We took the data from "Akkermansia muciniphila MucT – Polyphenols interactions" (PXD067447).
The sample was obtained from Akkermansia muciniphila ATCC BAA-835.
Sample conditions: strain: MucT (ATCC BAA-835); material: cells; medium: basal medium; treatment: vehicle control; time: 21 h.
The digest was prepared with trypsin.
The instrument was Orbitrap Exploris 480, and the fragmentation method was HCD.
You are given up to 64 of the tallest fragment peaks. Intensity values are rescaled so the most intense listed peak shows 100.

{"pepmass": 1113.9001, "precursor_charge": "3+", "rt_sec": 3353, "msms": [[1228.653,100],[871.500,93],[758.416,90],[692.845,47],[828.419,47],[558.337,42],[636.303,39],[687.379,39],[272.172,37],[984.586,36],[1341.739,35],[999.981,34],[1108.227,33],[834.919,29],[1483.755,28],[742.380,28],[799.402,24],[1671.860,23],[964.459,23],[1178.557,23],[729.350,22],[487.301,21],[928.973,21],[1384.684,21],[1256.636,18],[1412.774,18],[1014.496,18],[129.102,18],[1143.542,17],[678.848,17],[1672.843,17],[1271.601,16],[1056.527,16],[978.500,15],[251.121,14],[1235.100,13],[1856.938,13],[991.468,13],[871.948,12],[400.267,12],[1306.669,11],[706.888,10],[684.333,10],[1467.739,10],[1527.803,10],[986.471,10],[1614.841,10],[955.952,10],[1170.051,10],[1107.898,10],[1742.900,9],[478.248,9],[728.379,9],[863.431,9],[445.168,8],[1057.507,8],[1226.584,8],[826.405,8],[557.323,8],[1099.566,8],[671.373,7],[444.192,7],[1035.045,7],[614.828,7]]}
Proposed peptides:
1. MFKANHVWEQLVNAGSDAIDEIIAEASKPR - secure
PTMs: none; Elemental formula: C147H231N41O46S; Theoretical neutral mass: 3338.6718 Da; Explained intensity: 91%; Bonds covered: 24 of 29; Protein: Vitamin B12-dependent ribonucleotide reductase (Amuc_1970, B2UNR7); Protein positions: 935-964; Taxon: Akkermansia muciniphila; Measured neutral mass: 3338.678 Da
Peak identities:
272.172,y2
400.267,y3
487.301,y4
558.337,y5
687.379,y6
758.416,y7
871.500,y8
984.586,y9
557.323,y10^2
1228.653,y11
614.828,y11^2
1341.739,y12
671.373,y12^2
1412.774,y13
706.888,y13^2
1527.803,y14
1614.841,y15
1671.860,y16
1742.900,y17
871.948,y17^2
1856.938,y18
928.973,y18^2
978.500,y19^2
1035.045,y20^2
1256.636,y23^2
478.248,b4
729.350,b6
828.419,b7
1014.496,b8
1143.542,b9
1271.601,b10
636.303,b10^2
1384.684,b11
692.845,b11^2
1483.755,b12
742.380,b12^2
799.402,b13^2
834.919,b14^2
863.431,b15^2
964.459,b17^2
999.981,b18^2
1056.527,b19^2
1178.557,b21^2
1235.100,b22^2
684.333,b11-NH3^2
826.405,b14-NH3^2
955.952,b17-NH3^2
991.468,b18-NH3^2
1170.051,b21-NH3^2
1226.584,b22-NH3^2
251.121,a2
1107.898,precursor-H2O^3
1108.227,precursor-NH3^3